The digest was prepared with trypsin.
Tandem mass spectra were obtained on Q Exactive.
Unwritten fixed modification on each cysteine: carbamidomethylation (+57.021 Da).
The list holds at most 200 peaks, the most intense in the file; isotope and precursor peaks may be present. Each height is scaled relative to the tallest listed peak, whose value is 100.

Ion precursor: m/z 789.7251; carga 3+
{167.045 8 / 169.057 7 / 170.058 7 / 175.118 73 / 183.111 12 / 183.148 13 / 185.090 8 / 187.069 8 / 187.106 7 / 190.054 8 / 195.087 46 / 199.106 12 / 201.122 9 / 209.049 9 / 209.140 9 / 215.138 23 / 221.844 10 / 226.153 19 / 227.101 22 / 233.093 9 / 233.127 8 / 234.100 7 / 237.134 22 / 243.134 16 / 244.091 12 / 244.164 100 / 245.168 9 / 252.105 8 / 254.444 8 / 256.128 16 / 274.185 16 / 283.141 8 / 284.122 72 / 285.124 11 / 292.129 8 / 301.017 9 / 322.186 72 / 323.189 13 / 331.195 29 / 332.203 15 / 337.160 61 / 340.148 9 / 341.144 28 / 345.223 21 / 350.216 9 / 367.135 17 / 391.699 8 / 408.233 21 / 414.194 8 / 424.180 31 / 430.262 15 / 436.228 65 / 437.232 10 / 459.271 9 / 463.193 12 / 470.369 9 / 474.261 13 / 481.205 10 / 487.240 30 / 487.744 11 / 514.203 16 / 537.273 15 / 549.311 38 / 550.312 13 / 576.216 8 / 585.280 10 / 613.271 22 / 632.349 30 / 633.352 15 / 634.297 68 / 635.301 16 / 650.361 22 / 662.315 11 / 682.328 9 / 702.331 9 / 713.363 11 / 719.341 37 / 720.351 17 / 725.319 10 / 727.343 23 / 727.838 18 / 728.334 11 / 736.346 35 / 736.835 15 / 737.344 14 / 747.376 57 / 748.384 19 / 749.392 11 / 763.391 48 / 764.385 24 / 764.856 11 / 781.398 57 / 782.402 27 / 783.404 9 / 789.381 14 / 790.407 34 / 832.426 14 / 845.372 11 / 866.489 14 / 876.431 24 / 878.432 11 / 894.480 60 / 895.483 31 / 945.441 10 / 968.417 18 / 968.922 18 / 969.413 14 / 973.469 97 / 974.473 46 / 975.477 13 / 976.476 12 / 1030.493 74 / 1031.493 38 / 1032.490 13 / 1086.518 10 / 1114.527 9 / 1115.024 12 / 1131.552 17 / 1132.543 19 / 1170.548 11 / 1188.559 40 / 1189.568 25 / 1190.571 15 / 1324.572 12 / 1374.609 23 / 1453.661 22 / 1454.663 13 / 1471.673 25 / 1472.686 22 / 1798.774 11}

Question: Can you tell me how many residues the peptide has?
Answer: It has 22 residues.

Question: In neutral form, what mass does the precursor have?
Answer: Subtract 1.00728 from the m/z and multiply the result by 3: 2366.153 Da.

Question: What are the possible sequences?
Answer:
1) AKHVVTM[+15.9949]IPGEGTGPEICEAVR 99%

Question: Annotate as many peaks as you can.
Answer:
  175.118 y1 +R
  274.185 y2 +V
  345.223 y3 +A
  474.261 y4 +E
  634.297 y5 +C
  747.376 y6 +I
  876.431 y7 +E
  973.469 y8 +P
  487.240 y8^2
  1030.493 y9 +G
  1131.552 y10 +T
  1188.559 y11 +G
  1374.609 y13 +GE
  1471.673 y14 +P
  736.346 y14^2
  1114.527 y10-NH3
  1170.548 y11-H2O
  1453.661 y14-H2O
  727.343 y14-H2O^2
  183.111 b2-NH3
  244.091 int. GEG
  256.128 int. TGP
  284.122 int. PGE
  341.144 int. PGEG
  285.124 int. PGE iso1
  487.744 y8^2 iso1
  635.301 y5 iso1
  748.384 y6 iso1
  749.392 y6 iso2
  974.473 y8 iso1
  975.477 y8 iso2
  976.476 y8 iso3
  1031.493 y9 iso1
  1032.490 y9 iso2
  1189.568 y11 iso1
  1190.571 y11 iso2
  1454.663 y14-H2O iso1
  1472.686 y14 iso1

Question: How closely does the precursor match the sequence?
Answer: The calculated m/z is 789.7314, so the error is -7.9 ppm.

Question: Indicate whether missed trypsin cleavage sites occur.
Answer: Uncut after K2; total 1.

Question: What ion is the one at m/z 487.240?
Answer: m/z 487.240 is identified as y8^2, representing the last 8 residues (PEICEAVR), charge 2+.

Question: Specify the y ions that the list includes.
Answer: y1, y2, y3, y4, y5, y6, y7, y8, y9, y10, y11, y13 and y14.